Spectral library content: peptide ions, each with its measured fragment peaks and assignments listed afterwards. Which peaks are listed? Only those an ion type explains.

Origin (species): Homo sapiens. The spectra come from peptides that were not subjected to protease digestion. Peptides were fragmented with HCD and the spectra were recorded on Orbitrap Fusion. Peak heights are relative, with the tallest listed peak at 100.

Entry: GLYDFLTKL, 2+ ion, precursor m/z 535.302
84.081 22 K-NH3 immonium
86.096 73 L/I immonium
120.081 25 F immonium
132.102 26 y1+
136.076 89 Y immonium
143.118 100 a2+
171.113 34 b2+
212.140 5 int(TK-H2O)
215.139 5 int(LT)
230.150 25 int(TK)
235.108 9 int(DF-CO)
251.103 8 int(YD-CO)
260.197 26 y2+
263.103 9 int(DF)
279.098 20 int(YD)
334.177 7 b3+
343.234 5 y3-H2O+
361.245 21 y3+
376.187 5 int(DFL)
426.167 10 int(YDF)
449.203 6 b4+
450.248 20 y7++
469.753 27 b8++
474.329 11 y4+
477.234 5 int(DFLT)
526.296 7 precursor-H2O++
596.273 8 b5+
621.398 22 y5+
709.356 11 b6+
736.424 32 y6+
792.393 5 b7-H2O+
810.404 22 b7+
899.487 75 y7+
938.498 23 b8+
Assignment confidence: 99%

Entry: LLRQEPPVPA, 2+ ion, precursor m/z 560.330
84.044 4 E-H2O immonium
86.096 24 L/I immonium
112.087 2 R-NH3 immonium
187.108 100 y2+
199.180 3 a2+
369.219 4 b6++
383.278 5 b3+
417.746 5 b7++
467.280 7 b8++
480.283 3 y5+
612.385 8 a5+
640.379 16 b5+
737.432 5 b6+
893.488 2 y8+
905.557 33 a8+
933.552 80 b8+
Assignment confidence: 99%

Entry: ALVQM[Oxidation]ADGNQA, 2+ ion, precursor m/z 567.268
84.045 53 Q-NH3 immonium
86.097 100 L/I immonium
101.071 59 Q immonium
157.134 85 a2+
185.130 91 b2+
200.104 27 y2-H2O+
201.088 33 y2-NH3+
218.114 29 y2+
284.199 30 b3+
371.168 23 y4-H2O+
412.258 43 b4+
504.211 20 y5+
558.263 35 precursor-H2O++
558.759 81 precursor-NH3++
559.296 48 b5+
630.335 36 b6+
745.360 46 b7+
850.339 21 y8+
916.422 23 b9+
Assignment confidence: 99%

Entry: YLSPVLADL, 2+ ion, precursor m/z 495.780
86.096 100 L/I immonium
132.102 40 y1+
136.076 17 Y immonium
169.134 11 int(PV-CO)
185.165 16 int(VL-CO)
187.071 9 int(AD)
197.129 11 int(PV)
201.124 13 int(LS)
213.160 12 int(VL)
247.129 34 y2+
249.160 11 a2+
277.155 7 b2+
284.161 9 int(SPV)
300.156 7 y3-H2O+
310.213 7 int(PVL)
318.167 9 y3+
364.187 6 b3+
560.309 16 b5+
673.393 22 b6+
744.430 15 b7+
859.457 25 b8+
Assignment confidence: 99%

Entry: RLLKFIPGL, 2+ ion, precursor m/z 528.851
84.081 96 K-NH3 immonium
86.097 100 L/I immonium
120.081 50 F immonium
132.102 19 y1+
171.113 9 y2-H2O+
286.177 88 y3+
511.373 17 b4+
630.447 29 a5+
640.430 14 b5-H2O+
658.441 25 b5+
743.531 68 a6+
771.525 93 b6+
Assignment confidence: 98%

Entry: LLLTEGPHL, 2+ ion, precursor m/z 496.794
84.044 3 E-H2O immonium
86.096 100 L/I immonium
110.071 9 H immonium
132.102 5 y1+
187.145 3 int(LT-CO)
199.181 55 a2+
207.124 3 int(PH-CO)
215.139 4 int(LT)
227.176 44 b2+
235.119 6 int(PH)
251.151 3 y2-H2O+
269.161 9 y2+
292.141 3 int(GPH)
340.260 6 b3+
366.214 7 y3+
383.709 5 y7++
423.236 15 y4+
487.788 10 precursor-H2O++
534.268 5 y5-H2O+
552.279 9 y5+
635.315 5 y6-H2O+
653.327 33 y6+
748.399 7 y7-H2O+
766.410 74 y7+
879.494 8 y8+
Assignment confidence: 99%